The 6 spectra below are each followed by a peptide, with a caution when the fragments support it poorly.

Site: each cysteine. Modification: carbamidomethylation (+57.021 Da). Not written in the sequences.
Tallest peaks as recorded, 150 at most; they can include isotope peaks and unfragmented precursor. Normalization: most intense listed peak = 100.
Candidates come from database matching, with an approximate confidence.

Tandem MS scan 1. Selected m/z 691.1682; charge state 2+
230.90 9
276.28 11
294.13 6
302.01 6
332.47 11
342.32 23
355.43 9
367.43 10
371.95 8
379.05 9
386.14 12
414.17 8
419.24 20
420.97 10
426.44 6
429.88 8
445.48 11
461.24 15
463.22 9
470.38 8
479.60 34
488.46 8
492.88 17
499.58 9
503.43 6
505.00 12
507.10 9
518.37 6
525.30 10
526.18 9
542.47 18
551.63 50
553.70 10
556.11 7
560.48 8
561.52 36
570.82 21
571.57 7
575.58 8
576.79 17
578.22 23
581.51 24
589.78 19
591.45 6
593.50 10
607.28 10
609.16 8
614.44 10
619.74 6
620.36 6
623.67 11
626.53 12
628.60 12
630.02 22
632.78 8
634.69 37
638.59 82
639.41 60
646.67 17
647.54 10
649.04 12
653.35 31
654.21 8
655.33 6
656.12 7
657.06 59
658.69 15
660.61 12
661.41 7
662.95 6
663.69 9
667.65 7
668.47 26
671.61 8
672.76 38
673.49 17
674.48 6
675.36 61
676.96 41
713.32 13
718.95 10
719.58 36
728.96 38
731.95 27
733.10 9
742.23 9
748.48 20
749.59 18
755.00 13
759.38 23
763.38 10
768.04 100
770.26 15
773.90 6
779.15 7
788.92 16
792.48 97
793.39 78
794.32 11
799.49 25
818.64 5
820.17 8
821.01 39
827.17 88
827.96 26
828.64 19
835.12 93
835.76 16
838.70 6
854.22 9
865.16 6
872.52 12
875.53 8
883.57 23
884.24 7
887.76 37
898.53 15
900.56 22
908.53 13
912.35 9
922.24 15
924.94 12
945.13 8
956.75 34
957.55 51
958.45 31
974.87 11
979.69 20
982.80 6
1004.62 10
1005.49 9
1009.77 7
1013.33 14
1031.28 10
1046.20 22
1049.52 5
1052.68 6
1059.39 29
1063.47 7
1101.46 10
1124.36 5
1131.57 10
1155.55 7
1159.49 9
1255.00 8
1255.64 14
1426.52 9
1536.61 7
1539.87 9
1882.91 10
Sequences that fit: unassigned
Measured neutral mass: 1380.322 Da

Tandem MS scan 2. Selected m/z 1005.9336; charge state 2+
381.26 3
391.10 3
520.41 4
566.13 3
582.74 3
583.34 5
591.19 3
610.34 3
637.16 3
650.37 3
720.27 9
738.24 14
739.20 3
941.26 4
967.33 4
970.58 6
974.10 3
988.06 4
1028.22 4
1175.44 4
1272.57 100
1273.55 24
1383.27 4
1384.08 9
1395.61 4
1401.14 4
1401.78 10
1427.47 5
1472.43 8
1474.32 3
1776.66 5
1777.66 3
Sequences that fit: unknown
Measured neutral mass: 2009.853 Da

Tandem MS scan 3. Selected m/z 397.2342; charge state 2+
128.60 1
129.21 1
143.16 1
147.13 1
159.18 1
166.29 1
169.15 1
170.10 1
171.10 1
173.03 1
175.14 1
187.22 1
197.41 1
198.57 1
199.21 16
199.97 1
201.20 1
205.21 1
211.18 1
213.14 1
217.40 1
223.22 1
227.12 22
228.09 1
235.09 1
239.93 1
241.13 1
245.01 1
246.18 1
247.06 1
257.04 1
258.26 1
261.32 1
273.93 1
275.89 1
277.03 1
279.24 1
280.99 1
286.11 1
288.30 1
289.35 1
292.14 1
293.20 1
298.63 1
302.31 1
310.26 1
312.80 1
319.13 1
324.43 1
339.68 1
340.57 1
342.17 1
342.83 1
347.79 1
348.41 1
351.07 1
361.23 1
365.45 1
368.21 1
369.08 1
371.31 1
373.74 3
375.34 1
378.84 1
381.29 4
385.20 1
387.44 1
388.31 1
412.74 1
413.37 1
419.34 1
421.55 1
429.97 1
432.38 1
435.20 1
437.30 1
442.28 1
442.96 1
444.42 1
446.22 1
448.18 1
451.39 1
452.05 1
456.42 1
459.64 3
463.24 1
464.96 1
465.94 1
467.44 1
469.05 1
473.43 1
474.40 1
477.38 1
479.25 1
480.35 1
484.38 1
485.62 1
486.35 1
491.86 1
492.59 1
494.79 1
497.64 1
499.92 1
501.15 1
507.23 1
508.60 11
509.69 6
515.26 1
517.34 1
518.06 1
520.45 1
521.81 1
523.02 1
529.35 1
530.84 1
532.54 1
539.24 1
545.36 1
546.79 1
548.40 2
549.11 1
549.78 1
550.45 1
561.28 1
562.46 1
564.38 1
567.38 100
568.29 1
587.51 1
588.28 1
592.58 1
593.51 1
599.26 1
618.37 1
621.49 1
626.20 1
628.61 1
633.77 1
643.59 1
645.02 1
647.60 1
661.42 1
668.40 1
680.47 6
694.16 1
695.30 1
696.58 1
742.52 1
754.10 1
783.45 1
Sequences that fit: unidentified
Measured neutral mass: 792.454 Da

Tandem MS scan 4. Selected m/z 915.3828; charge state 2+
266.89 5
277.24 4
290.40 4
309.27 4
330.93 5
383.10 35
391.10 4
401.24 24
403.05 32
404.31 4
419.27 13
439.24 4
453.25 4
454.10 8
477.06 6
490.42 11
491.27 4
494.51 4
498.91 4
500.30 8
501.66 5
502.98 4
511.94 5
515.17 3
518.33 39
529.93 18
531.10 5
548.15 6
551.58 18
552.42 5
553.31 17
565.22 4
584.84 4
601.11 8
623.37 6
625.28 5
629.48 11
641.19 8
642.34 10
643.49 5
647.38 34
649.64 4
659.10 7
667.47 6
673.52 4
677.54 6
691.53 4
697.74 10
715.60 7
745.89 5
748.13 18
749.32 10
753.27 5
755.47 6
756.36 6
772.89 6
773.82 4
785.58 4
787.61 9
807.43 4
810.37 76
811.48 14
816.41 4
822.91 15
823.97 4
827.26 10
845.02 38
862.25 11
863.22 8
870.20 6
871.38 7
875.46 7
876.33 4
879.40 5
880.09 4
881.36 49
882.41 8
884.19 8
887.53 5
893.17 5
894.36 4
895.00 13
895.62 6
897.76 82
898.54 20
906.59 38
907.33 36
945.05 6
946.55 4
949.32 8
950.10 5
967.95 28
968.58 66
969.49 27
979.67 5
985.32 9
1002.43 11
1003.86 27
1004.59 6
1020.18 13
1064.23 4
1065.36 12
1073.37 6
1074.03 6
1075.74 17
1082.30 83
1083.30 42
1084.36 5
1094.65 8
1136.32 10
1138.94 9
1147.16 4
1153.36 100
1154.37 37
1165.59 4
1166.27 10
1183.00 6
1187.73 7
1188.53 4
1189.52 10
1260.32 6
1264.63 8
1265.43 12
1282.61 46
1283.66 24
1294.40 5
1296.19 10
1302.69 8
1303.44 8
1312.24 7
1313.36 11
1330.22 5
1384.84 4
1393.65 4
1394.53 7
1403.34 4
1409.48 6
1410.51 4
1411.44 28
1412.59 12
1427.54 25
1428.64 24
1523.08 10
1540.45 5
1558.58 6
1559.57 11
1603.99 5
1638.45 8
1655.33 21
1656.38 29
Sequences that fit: unknown
Measured neutral mass: 1828.751 Da

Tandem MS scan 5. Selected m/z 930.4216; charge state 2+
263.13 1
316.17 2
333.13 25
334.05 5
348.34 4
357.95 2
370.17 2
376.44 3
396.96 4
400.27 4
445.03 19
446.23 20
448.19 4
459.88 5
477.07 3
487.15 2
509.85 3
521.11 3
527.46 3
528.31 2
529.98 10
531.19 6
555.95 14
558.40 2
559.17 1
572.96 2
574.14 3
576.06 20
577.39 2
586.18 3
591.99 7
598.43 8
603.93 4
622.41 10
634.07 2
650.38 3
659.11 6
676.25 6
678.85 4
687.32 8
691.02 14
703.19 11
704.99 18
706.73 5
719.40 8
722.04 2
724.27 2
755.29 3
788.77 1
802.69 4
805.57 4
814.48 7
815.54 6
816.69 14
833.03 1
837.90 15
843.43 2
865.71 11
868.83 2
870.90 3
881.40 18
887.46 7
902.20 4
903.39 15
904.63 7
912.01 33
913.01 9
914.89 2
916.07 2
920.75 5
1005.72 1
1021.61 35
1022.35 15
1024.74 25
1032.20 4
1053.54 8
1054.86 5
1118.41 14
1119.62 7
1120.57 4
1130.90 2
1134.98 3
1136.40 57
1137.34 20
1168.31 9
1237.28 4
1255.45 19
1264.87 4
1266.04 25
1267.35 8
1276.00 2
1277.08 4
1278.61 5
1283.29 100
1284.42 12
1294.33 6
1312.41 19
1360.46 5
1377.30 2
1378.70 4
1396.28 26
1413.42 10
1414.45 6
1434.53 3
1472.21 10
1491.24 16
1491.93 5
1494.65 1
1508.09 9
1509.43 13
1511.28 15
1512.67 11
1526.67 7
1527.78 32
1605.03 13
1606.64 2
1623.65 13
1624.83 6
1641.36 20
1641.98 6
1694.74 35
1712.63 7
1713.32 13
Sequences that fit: unknown
Measured neutral mass: 1858.829 Da

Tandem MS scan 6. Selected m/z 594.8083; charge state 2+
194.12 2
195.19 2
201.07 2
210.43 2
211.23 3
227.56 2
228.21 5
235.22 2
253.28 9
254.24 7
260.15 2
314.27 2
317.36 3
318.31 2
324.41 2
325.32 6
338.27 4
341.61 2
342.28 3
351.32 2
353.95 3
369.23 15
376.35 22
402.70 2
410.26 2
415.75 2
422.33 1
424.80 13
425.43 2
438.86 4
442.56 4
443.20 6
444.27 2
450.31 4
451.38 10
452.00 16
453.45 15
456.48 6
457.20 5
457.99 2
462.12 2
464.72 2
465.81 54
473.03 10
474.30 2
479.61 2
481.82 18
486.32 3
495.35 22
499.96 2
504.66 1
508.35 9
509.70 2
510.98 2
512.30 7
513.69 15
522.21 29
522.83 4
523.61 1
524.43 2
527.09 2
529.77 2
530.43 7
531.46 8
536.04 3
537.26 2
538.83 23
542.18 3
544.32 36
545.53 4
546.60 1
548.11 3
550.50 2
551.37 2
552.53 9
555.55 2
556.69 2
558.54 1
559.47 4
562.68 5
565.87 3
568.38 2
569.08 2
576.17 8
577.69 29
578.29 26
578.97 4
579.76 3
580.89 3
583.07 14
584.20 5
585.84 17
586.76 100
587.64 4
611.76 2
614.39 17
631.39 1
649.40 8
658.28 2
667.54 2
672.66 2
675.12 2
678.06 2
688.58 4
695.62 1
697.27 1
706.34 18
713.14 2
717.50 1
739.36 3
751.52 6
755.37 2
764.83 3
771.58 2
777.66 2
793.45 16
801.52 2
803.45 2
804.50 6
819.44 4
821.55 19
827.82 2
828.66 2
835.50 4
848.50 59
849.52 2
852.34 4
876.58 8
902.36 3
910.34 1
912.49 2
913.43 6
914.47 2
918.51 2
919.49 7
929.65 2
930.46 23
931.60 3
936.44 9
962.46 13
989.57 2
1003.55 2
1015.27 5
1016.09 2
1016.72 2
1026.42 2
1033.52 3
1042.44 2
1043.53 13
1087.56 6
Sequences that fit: no reliable match
Measured neutral mass: 1187.602 Da

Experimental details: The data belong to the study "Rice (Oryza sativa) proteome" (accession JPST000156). The sample derives from Oryza sativa. enzyme=trypsin. Instrument for these spectra: LTQ Orbitrap. Fragment tolerance: 0.5 m/z.